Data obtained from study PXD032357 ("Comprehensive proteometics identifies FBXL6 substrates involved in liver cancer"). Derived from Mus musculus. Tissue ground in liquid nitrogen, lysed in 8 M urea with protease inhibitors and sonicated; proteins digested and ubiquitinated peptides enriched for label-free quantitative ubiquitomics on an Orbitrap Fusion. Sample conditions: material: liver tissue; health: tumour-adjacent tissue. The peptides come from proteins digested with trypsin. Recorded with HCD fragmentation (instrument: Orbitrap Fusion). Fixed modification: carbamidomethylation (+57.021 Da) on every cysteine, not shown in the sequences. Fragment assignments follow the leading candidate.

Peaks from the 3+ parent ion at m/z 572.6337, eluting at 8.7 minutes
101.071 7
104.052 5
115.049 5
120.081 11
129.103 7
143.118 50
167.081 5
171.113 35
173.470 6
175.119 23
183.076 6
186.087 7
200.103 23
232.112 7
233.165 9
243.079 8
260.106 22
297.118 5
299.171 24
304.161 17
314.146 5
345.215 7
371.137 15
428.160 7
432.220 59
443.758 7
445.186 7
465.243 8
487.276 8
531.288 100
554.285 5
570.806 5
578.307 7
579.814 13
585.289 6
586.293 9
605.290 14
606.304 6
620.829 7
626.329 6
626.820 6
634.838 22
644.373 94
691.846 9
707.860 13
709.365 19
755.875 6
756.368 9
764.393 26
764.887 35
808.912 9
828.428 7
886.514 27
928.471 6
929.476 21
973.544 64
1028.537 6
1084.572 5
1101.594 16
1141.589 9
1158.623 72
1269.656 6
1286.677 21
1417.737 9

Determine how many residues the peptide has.
Residues: 14.

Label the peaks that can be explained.
175.119 is y1 +R, 304.161 is y2 +E, 432.220 is y3 +Q, 531.288 is y4 +V, 644.373 is y5 +I, 886.514 is y6 +K[GG], 443.758 is y6²⁺, 973.544 is y7 +S, 487.276 is y7²⁺, 1101.594 is y8 +Q, 1158.623 is y9 +G, 579.814 is y9²⁺, 1286.677 is y10 +Q, 709.365 is y11²⁺ +M, 808.912 is y13²⁺ +AQ, 171.113 is b2 +VA, 299.171 is b3 +Q, 1084.572 is y8-NH3, 1141.589 is y9-NH3, 570.806 is y9-H2O²⁺, 1269.656 is y10-NH3, 634.838 is y10-H2O²⁺, 764.393 is y12-H2O²⁺, 764.887 is y12-NH3²⁺, 143.118 is a2, 186.087 is QG internal, 200.103 is AQ internal, 232.112 is QM-CO internal, 260.106 is QM internal, 314.146 is QGQ internal, 445.186 is QMQG internal, 101.071 is Q immonium, 104.052 is M immonium

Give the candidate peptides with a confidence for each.
  VAQMQGQSK[GG]IVQER - 0.99